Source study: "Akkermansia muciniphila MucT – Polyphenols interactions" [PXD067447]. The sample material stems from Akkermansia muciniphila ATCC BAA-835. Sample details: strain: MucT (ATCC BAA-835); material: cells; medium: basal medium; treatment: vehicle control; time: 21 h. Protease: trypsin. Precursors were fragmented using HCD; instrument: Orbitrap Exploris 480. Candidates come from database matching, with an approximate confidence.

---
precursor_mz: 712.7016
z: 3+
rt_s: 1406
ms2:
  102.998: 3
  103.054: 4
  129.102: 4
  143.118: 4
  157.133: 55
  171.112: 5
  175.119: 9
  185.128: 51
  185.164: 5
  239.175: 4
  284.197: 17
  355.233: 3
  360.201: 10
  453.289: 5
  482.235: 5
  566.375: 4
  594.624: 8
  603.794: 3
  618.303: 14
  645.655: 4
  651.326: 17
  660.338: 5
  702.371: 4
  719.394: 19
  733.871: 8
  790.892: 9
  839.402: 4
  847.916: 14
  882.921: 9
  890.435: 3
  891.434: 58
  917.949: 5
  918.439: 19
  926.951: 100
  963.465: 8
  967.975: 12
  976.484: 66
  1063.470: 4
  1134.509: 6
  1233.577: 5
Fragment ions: 175.119 is y1, 719.394 is y5, 360.201 is y5²⁺, 963.465 is y7, 482.235 is y7²⁺, 603.794 is y9²⁺, 660.338 is y10²⁺, 733.871 is y11²⁺, 790.892 is y12²⁺, 847.916 is y13²⁺, 891.434 is y14²⁺, 926.951 is y15²⁺, 618.303 is y15³⁺, 976.484 is y16²⁺, 651.326 is y16³⁺, 185.128 is b2, 284.197 is b3, 355.233 is b4, 702.371 is y5-NH3, 839.402 is y13-NH3²⁺, 882.921 is y14-NH3²⁺, 917.949 is y15-H2O²⁺, 918.439 is y15-NH3²⁺, 967.975 is y16-NH3²⁺, 157.133 is a2, 143.118 is internal VA-CO, 171.112 is internal VA
Best candidate: ALVASNNFLKDEDQPYRR - secure, 99%
Calculated monoisotopic mass: 2135.0760 Da
Matched intensity: 90%
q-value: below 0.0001
Organism: Akkermansia muciniphila
Residues the ladder does not order: A1-L2, K10-D11, E12-D13, Q14-R17